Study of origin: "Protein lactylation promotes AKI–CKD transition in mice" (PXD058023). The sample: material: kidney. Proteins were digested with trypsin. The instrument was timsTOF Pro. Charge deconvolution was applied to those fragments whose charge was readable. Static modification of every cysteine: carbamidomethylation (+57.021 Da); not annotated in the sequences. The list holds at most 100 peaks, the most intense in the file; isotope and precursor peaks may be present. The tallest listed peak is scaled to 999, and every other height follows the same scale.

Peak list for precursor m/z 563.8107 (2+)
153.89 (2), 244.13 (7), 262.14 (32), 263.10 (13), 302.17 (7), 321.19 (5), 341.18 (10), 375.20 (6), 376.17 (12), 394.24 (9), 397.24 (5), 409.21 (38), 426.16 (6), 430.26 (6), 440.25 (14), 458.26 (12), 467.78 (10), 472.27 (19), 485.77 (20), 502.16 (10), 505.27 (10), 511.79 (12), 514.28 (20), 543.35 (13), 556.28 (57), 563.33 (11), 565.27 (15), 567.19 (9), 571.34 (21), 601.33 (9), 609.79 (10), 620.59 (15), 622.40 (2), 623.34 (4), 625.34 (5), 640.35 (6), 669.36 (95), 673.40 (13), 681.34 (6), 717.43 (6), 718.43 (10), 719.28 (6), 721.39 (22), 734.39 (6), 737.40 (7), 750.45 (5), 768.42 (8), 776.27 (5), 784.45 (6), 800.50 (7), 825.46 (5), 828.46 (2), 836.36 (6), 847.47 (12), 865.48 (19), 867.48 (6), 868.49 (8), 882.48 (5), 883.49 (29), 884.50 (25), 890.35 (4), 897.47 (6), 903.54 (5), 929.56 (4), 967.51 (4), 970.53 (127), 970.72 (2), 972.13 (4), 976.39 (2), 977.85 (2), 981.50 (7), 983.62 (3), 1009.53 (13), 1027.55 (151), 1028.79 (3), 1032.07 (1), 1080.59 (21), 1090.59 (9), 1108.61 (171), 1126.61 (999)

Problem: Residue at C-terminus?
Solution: Residue: lysine (K).

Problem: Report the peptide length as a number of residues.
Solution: 9 residues in total.

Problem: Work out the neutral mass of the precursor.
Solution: 1125.607 Da = 2 × (m/z − 1.00728).

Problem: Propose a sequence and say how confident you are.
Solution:
- VGSK[hydroxyisobutyryl]LFFDK | probable

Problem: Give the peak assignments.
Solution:
m/z 262.14: y2 +DK
m/z 409.21: y3 +F
m/z 556.28: y4 +F
m/z 669.36: y5 +L
m/z 883.49: y6 +K[hydroxyisobutyryl]
m/z 970.53: y7 +S
m/z 485.77: y7^2+
m/z 1027.55: y8 +G
m/z 514.28: y8^2+
m/z 244.13: b3 +VGS
m/z 458.26: b4 +K[hydroxyisobutyryl]
m/z 571.34: b5 +L
m/z 865.48: b7 +FF
m/z 505.27: y8-18^2+
m/z 440.25: b4-18
m/z 847.47: b7-18
m/z 1126.61: parent
m/z 472.27: GSK[hydroxyisobutyryl]L internal